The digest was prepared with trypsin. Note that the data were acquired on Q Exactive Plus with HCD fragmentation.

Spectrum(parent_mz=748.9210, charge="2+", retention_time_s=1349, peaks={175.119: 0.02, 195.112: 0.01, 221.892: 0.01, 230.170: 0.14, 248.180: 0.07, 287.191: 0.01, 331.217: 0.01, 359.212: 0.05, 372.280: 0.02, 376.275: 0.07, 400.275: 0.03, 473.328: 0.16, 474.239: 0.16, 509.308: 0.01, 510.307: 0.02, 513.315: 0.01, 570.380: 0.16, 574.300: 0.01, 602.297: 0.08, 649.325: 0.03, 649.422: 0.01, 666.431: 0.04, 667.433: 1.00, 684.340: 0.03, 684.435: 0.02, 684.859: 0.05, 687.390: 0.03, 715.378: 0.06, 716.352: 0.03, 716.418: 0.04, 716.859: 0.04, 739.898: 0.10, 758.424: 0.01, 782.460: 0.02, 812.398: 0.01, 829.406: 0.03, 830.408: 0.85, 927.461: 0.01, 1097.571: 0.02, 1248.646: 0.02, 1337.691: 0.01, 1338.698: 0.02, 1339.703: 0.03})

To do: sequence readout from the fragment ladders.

Precursor: m/z 748.9210; charge: 2+; neutral mass: 1495.827 Da.

Reading from the C-terminal end, the y series starts at water plus a proton (19.018):
y1 376.275: +357.257 = K(+229.16)
y2 473.328: +97.053 = P
y3 570.380: +97.052 = P
y4 667.433: +97.053 = P
y5 782.460: +115.027 = D
Taking the last y ion from MH+ leaves 714.37 = unidentified residues

b series, reading in from the N-terminus, initial value a proton (1.007):
b1 359.212: +358.205 = E with the terminal +229.16
b2 474.239: +115.027 = D
b3 602.297: +128.058 = Q
b4 715.378: +113.081 = L/I
b5 830.408: +115.030 = D
b6 927.461: +97.053 = P
Going from the last b ion to the whole peptide (MH+ minus water): 551.36 = unidentified residues

[+229.1629]-EDQIDPPPK[+229.1629], calculated mass 1495.829 Da, is the peptide that was matched. The steps do not tell L from I, so the letters chosen there are not shown by the ladders.

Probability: 0.99
Assignments: 195.11: int PP | 230.17: cleaved tag | 331.22: a1 | 359.21: b1 | 376.28: y1 | 473.33: y2 | 474.24: b2 | 570.38: y3 | 574.30: a3 | 602.30: b3 | 649.42: y4-H2O | 667.43: y4 | 687.39: a4 | 715.38: b4 | 782.46: y5 | 812.40: b5-H2O | 830.41: b5 | 927.46: b6